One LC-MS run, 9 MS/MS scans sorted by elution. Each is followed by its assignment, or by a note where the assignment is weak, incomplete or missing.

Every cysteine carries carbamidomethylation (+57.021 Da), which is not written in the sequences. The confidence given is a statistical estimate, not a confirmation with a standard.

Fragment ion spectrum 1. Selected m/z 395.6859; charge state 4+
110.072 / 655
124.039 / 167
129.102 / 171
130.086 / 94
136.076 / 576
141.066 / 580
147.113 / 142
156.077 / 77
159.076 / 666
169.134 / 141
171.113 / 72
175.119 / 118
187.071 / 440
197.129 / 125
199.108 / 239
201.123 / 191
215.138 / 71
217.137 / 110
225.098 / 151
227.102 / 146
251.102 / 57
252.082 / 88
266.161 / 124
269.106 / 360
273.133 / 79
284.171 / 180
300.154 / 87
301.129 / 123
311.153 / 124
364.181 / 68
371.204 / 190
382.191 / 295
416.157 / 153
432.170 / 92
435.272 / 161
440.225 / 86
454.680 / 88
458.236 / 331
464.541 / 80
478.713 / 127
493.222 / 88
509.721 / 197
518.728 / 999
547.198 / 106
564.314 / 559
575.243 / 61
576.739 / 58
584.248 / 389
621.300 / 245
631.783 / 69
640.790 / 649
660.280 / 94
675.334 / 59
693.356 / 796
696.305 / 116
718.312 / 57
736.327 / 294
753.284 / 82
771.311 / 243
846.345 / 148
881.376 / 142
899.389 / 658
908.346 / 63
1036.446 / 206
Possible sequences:
1) IGQ[Deamidated]LMHYDYSSHK | 99%
Formula: C70H102N18O22S; Order not shown by the fragments: I1-G2
Annotated peaks:
110.072	imm. H
129.102	y1-H2O
130.086	y1-NH3
136.076	imm. Y
147.113	y1
159.076	internal-GQ[Deamidated]-CO
171.113	b2
187.071	internal-GQ[Deamidated]
225.098	internal-SH
251.102	internal-YS
266.161	y2-H2O
269.106	internal-MH
273.133	internal-HY-CO
284.171	y2
300.154	b3
301.129	internal-HY
311.153	y5++
371.204	y3
382.191	internal-LMH
416.157	internal-HYD
432.170	internal-MHY
440.225	y4-H2O
458.236	y4
509.721	y8-H2O++
518.728	y8++
547.198	internal-MHYD
575.243	y9-H2O++
584.248	y9++
621.300	y5
631.783	y10-H2O++
640.790	y10++
696.305	y11-H2O++
718.312	y6-H2O
736.327	y6
881.376	y7-H2O
899.389	y7
1036.446	y8

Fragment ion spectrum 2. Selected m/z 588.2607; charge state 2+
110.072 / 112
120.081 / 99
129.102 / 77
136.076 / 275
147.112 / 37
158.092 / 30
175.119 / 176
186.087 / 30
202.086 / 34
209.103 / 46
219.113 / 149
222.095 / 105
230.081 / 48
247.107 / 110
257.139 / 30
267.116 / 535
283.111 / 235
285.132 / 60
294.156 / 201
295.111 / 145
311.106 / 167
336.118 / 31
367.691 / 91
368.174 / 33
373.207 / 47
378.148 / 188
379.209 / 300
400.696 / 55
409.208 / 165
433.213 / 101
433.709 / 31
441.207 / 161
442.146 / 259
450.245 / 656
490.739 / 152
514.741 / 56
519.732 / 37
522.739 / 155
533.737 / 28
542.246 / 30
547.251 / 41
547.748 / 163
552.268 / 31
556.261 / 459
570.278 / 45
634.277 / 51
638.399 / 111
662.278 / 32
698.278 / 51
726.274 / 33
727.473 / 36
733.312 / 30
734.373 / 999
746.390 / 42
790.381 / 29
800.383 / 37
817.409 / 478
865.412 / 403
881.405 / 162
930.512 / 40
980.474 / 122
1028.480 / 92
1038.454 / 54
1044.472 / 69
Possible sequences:
1) MYM[Oxidation]FHAGFR | 75%
2) M[Oxidation]YMFHAGFR | 20%
Annotated peaks (top candidate):
110.072	imm. H
120.081	imm. F
136.076	imm. Y
158.092	y1-NH3
175.119	y1
209.103	internal-HA
257.139	internal-FH-CO
267.116	a2
283.111	internal-YM[Oxidation]-CO
285.132	internal-FH
294.156	y5++
295.111	b2
311.106	internal-YM[Oxidation]
367.691	y6++
378.148	b3-CH4SO
379.209	y3
409.208	y7-CH4SO++
441.207	y7++
442.146	b3
450.245	y4
490.739	y8-CH4SO++
522.739	y8++
556.261	precursor-CH4SO++
570.278	y5-NH3
662.278	b5-CH4SO
698.278	a5
726.274	b5
733.312	b6-CH4SO
734.373	y6
817.409	y7-CH4SO
881.405	y7
980.474	y8-CH4SO
1044.472	y8

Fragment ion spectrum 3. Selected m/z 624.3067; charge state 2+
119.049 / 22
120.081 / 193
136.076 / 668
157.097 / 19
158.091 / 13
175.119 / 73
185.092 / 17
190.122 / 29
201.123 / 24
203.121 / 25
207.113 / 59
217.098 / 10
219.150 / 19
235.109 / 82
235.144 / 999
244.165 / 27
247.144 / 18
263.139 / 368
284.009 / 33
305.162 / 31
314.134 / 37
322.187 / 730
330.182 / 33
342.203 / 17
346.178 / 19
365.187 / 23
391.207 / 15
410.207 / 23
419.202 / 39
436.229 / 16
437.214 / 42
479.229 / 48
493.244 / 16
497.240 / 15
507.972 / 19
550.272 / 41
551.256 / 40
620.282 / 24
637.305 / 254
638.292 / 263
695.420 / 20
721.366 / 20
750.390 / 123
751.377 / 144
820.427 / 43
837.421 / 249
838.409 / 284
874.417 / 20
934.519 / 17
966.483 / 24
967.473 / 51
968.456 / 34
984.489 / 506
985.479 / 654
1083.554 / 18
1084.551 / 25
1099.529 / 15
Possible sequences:
1) YVFSISNN[Deamidated]FR | 80%
2) YVFSISN[Deamidated]NFR | 15%
Annotated peaks (top candidate):
120.081	imm. F
136.076	imm. Y
158.091	y1-NH3
175.119	y1
201.123	internal-SI
207.113	internal-FS-CO
217.098	internal-FS-H2O
219.150	internal-VF-CO
235.109	internal-FS
235.144	a2
247.144	internal-VF
263.139	b2
305.162	y2-NH3
322.187	y2
410.207	b3
419.202	y3-H2O
437.214	y3
479.229	b4-H2O
493.244	y8++
497.240	b4
551.256	y4
620.282	y5-H2O
638.292	y5
751.377	y6
838.409	y7
967.473	y8-H2O
968.456	y8-NH3
985.479	y8
1084.551	y9

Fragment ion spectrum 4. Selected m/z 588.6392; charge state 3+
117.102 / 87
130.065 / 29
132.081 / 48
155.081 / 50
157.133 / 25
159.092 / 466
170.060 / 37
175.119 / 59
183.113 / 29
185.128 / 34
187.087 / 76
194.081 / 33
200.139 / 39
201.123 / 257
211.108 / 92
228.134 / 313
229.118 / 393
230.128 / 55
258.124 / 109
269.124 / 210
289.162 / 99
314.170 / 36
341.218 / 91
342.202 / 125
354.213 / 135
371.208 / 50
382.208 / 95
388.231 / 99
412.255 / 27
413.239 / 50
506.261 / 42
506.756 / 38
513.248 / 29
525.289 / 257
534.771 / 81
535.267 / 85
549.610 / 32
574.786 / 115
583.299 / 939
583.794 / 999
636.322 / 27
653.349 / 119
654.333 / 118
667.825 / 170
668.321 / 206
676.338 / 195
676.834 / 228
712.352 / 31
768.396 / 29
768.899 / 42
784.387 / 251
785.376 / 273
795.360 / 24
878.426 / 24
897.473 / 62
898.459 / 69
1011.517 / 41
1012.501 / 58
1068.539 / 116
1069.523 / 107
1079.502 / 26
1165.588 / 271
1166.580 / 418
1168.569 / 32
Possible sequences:
1) VQ[Deamidated]LAWPGNIMQHVNR | 60%
2) VQLAWPGN[Deamidated]IMQHVNR | 25%
3) VQLAWPGNIMQ[Deamidated]HVNR | 5%
Annotated peaks (top candidate):
155.081	internal-PG
157.133	internal-LA-CO
159.092	imm. W
175.119	y1
185.128	internal-LA
200.139	internal-NI-CO
201.123	a2
211.108	b2-H2O
228.134	internal-NI
229.118	b2
230.128	internal-AW-CO
258.124	internal-AW
269.124	internal-PGN
289.162	y2
314.170	internal-Q[Deamidated]LA
342.202	b3
371.208	y3-NH3
382.208	internal-PGNI
388.231	y3
413.239	b4
506.261	y8++
513.248	internal-PGNIM
525.289	y4
534.771	y9++
574.786	y10-NH3++
583.299	y10++
636.322	y5-NH3
653.349	y5
667.825	y11-NH3++
668.321	y11-NH3++ M+1
676.338	y11++
676.834	y11++ M+1
768.396	y13++
768.899	y13++ M+1
784.387	y6
897.473	y7
1011.517	y8
1068.539	y9
1165.588	y10

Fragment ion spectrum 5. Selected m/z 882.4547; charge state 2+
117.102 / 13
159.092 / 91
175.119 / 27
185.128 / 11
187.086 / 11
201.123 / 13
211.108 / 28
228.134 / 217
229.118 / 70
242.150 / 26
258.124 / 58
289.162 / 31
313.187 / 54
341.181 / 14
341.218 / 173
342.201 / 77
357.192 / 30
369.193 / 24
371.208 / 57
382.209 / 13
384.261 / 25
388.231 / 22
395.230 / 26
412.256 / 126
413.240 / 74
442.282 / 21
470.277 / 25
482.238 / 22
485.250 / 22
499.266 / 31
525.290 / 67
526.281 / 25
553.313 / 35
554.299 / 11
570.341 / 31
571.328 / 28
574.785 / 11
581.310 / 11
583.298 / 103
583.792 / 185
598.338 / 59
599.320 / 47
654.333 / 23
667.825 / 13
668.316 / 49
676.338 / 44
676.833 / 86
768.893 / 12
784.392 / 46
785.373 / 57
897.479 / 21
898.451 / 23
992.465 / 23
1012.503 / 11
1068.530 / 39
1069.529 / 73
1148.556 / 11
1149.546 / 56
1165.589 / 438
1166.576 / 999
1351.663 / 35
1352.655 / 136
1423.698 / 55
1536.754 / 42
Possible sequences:
1) VQLAWPGNIMQ[Deamidated]HVNR | 98%
Formula: C78H122N24O21S; Order not shown by the fragments: V1-Q2
Annotated peaks:
159.092	imm. W
175.119	y1
185.128	internal-LA
211.108	b2-NH3
228.134	b2
242.150	internal-QL
258.124	internal-AW
289.162	y2
313.187	internal-QLA
341.218	b3
371.208	y3-NH3
382.209	internal-PGNI
384.261	a4
388.231	y3
395.230	b4-NH3
412.256	b4
499.266	internal-QLAW
525.290	y4
570.341	a5
581.310	b5-NH3
583.792	y10++
598.338	b5
654.333	y5
668.316	y11-NH3++
676.833	y11++
768.893	y13++
785.373	y6
898.451	y7
1012.503	y8
1069.529	y9
1149.546	y10-NH3
1166.576	y10
1352.655	y11
1423.698	y12

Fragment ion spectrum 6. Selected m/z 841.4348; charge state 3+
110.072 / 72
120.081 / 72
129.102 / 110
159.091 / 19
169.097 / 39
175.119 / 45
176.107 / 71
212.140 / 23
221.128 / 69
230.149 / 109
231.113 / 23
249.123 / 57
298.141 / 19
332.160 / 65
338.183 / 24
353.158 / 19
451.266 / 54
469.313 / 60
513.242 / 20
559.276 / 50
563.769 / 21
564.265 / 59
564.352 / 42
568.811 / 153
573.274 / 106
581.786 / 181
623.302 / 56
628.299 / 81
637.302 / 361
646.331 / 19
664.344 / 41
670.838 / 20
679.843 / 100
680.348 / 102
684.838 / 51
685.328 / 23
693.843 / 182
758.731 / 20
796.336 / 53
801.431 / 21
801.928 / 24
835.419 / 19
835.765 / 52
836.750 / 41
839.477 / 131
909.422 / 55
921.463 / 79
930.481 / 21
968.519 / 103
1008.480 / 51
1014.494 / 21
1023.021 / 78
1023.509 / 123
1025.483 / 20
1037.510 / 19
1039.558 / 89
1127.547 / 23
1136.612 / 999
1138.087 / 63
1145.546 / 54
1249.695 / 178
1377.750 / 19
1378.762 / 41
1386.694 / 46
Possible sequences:
1) FTTKWQESHQLPAEFQLLYR | 99%
Formula: C118H172N30O32; Order not shown by the fragments: F1-T2, T3-K4, Q6-E7, F15-Q16
Annotated peaks:
110.072	imm. H
120.081	imm. F
159.091	imm. W
169.097	internal-PA
175.119	y1
212.140	internal-TK-H2O
221.128	a2
230.149	internal-TK
231.113	b2-H2O
249.123	b2
298.141	internal-PAE
332.160	b3-H2O
338.183	y2
353.158	internal-SHQ
451.266	y3
564.265	b9-H2O++
564.352	y4
568.811	y9++
573.274	b9++
628.299	b10-H2O++
637.302	b10++
646.331	b5-H2O
664.344	b5
684.838	b11-H2O++
685.328	b11-NH3++
693.843	b11++
758.731	y18+++
801.431	y13++
801.928	y13++ M+1
835.765	precursor-NH3+++
839.477	y6
968.519	y7
1008.480	b8
1014.494	y16-NH3++
1023.021	y16++
1039.558	y8
1136.612	y9
1145.546	b9
1249.695	y10
1377.750	y11
1386.694	b11

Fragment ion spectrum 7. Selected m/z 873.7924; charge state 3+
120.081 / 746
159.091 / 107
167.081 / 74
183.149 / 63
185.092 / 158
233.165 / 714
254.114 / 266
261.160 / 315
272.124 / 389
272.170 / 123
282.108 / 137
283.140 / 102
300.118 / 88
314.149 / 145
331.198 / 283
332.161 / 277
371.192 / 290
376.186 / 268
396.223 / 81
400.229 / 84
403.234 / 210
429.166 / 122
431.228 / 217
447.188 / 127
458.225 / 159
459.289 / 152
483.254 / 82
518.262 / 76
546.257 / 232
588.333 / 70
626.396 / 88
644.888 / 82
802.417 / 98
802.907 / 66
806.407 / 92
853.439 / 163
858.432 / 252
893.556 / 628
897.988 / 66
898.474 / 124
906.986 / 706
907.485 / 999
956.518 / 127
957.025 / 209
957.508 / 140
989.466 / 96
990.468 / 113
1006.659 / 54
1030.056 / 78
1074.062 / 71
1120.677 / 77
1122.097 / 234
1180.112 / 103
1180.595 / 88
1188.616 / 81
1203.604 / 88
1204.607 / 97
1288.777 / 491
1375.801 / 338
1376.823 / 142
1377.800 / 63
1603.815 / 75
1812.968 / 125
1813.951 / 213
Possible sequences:
1) FLDPSFVPITNSLTQ[Deamidated]ELQEKPSK | 45%
2) FLDPSFVPITNSLTQELQ[Deamidated]EKPSK | 40%
Annotated peaks (top candidate):
120.081	imm. F
233.165	a2
261.160	b2
282.108	internal-DPS-H2O
300.118	internal-DPS
314.149	internal-PSF-H2O
331.198	y3
332.161	internal-PSF
371.192	internal-ELQ
376.186	b3
431.228	internal-PSFV
447.188	internal-DPSF
459.289	y4
483.254	internal-QEKP
588.333	y5
802.417	y14++
806.407	b7
898.474	y16-H2O++
907.485	y16++
957.025	y17++
1074.062	y19++
1180.112	y21++
1188.616	y10
1603.815	y14
1813.951	y16

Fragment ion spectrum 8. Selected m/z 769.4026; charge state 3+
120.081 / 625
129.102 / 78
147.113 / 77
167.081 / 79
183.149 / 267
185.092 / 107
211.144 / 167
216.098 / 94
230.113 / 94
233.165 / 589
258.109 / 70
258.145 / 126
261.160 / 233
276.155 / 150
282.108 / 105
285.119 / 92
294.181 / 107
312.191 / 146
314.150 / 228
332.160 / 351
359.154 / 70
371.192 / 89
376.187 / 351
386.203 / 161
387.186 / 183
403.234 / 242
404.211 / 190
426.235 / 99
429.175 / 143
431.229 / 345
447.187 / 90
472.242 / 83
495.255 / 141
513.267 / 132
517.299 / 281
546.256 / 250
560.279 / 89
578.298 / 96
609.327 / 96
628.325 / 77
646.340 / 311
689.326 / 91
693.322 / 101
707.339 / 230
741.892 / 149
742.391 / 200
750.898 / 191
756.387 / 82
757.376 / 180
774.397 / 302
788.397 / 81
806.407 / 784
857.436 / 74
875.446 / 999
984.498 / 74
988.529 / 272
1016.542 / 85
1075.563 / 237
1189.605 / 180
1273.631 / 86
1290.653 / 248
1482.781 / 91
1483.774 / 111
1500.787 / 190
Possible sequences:
1) FLDPSFVPITNSLTQELQEK | 99%
Formula: C105H164N24O34; Order not shown by the fragments: F1-L2, P4-F6, P8-I9
Annotated peaks:
120.081	imm. F
129.102	y1-H2O
147.113	y1
167.081	internal-PS-H2O
183.149	internal-PI-CO
185.092	internal-PS
211.144	internal-PI
216.098	internal-TN
230.113	internal-TQ
233.165	a2
258.109	internal-QE
258.145	y2-H2O
261.160	b2
276.155	y2
294.181	internal-PIT-H2O
312.191	internal-PIT
314.150	internal-PSF-H2O
332.160	internal-PSF
359.154	internal-TQE
371.192	internal-QEL
376.187	b3
386.203	y3-H2O
387.186	y3-NH3
404.211	y3
426.235	internal-PITN
431.229	internal-PSFV
447.187	internal-DPSF
472.242	internal-LTQE
513.267	internal-PITNS
517.299	y4
628.325	y5-H2O
646.340	y5
689.326	b6-H2O
707.339	b6
741.892	y13-H2O++
742.391	y13-NH3++
750.898	y13++
756.387	y6-H2O
757.376	y6-NH3
774.397	y6
788.397	b7-H2O
806.407	b7
857.436	y7-H2O
875.446	y7
988.529	y8
1016.542	b9
1075.563	y9
1189.605	y10
1273.631	y11-NH3
1290.653	y11
1482.781	y13-H2O
1483.774	y13-NH3
1500.787	y13

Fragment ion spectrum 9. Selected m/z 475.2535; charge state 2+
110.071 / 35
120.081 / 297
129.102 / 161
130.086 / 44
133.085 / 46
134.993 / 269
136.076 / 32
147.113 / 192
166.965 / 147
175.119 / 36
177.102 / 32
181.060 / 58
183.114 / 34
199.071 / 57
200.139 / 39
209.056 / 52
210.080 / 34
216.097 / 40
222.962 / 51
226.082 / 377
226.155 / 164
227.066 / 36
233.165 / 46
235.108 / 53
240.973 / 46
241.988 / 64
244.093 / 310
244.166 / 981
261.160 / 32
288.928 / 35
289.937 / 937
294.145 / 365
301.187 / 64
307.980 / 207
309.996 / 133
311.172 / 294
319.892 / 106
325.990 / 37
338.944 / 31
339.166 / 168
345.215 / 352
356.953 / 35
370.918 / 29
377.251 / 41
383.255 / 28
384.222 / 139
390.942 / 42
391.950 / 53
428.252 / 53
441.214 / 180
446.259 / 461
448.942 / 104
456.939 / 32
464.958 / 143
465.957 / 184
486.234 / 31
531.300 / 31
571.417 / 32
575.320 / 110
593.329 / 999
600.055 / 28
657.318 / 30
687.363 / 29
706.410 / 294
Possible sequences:
1) ENIFTTPK | 99%
Formula: C43H68N10O14; Order not shown by the fragments: E1-N2
Annotated peaks:
120.081	imm. F
129.102	y1-H2O
130.086	y1-NH3
147.113	y1
216.097	a2
226.082	b2-H2O
226.155	y2-H2O
227.066	b2-NH3
233.165	internal-IF-CO
244.093	b2
244.166	y2
261.160	internal-IF
339.166	b3-H2O
345.215	y3
428.252	y4-H2O
446.259	y4
486.234	b4-H2O
575.320	y5-H2O
593.329	y5
706.410	y6

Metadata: Material from Homo sapiens was analysed. Digested with trypsin. The fragments were produced by HCD.